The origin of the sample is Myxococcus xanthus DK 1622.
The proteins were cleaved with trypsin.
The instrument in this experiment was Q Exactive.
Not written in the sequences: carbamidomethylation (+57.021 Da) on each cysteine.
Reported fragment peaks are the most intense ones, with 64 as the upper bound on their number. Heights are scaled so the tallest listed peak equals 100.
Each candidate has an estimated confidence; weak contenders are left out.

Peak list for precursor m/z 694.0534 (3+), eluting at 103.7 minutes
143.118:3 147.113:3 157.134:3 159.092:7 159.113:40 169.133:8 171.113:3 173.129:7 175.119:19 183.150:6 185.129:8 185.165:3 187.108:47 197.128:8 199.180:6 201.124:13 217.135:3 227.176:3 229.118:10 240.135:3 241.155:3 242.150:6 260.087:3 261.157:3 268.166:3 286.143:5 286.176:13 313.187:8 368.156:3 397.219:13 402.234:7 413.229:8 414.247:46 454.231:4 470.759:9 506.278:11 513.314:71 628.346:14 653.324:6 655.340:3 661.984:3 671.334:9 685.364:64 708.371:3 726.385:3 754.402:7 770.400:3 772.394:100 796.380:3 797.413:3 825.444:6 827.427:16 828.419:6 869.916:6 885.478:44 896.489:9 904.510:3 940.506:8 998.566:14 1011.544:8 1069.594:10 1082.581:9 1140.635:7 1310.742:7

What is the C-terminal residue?
Arginine (R).

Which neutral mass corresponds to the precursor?
The calculation (m/z − 1.00728) × 3 returns 2079.138 Da.

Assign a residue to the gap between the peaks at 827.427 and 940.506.
Observed 113.079, residue mass 113.084, matched to leucine or isoleucine (L/I).

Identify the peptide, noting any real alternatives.
SVVEGAGAVGLAALLSGDVPAAR
Chance of being right: 99%
Other contenders: none in contention

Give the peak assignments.
internal AV-CO	143.118
internal LA-CO	157.134
a2	159.113
internal VP-CO	169.133
internal AV	171.113
internal LS-CO	173.129
y1	175.119
internal LA	185.129
b2	187.108
internal VP	197.128
internal LL-CO	199.180
internal LS	201.124
internal LL	227.176
internal VE	229.118
internal PAA	240.135
internal GLA	242.150
internal SGD	260.087
b3-H2O	268.166
b3	286.176
internal GLAA	313.187
y4-NH3	397.219
y4	414.247
b5-H2O	454.231
y5	513.314
y6	628.346
b8-H2O	653.324
b8	671.334
y7	685.364
b9	770.400
y8	772.394
b10	827.427
y9	885.478
b11	940.506
y10	998.566
b12	1011.544
y11	1069.594
b13	1082.581
y12	1140.635
y14	1310.742

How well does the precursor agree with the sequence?
Theoretical m/z 694.0514; mass error +2.9 ppm.

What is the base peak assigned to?
m/z 772.394: y8, the last 8 residues (SGDVPAAR), charge 1+.

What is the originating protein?
Threonine dehydratase (ilvA, Q1D012), residues 275 to 297.

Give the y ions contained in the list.
y1, y4, y5, y6, y7, y8, y9, y10, y11, y12 and y14.